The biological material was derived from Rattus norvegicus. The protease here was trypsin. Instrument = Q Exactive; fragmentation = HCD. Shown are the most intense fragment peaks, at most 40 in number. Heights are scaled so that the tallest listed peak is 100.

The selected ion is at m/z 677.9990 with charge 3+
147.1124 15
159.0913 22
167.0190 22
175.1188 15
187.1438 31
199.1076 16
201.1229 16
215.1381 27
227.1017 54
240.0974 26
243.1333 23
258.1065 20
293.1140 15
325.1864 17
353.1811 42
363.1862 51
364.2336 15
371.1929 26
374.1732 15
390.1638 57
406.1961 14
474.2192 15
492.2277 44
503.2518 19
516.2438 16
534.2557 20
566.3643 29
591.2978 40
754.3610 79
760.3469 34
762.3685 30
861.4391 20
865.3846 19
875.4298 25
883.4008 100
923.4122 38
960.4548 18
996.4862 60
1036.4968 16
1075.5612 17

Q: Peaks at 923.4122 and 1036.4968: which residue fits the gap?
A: Observed 113.0846, residue mass 113.0841, matched to leucine or isoleucine (L/I).

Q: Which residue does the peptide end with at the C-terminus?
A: Lysine [K].

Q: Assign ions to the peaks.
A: 883.40 = y7; 754.36 = y6; 996.49 = y8; 390.16 = int. YPE; 227.10 = int. PE; 363.19 = y3; 492.23 = y4; 353.18 = b3-H2O; 591.30 = y5; 923.41 = b7; 760.35 = b6; 215.14 = int. IE-CO; 371.19 = b3; 240.10 = b2-H2O; 243.13 = int. IE; 258.11 = b2; 534.26 = b4; 865.38 = y7-H2O; 503.25 = int. IYPE; 199.11 = int. PE-CO; 516.24 = b4-H2O; 1036.50 = b8; 147.11 = y1; 293.11 = int. EY; 474.22 = y4-H2O; 406.20 = int. EYL

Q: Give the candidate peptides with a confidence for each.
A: EQIYPEYLIEYVESEK
P(correct): 0.99

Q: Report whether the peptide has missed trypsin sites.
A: No missed sites.

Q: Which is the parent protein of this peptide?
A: Zinc finger CCCH-type antiviral protein 1 (Zc3hav1, F7F0B1), residues 959 to 974.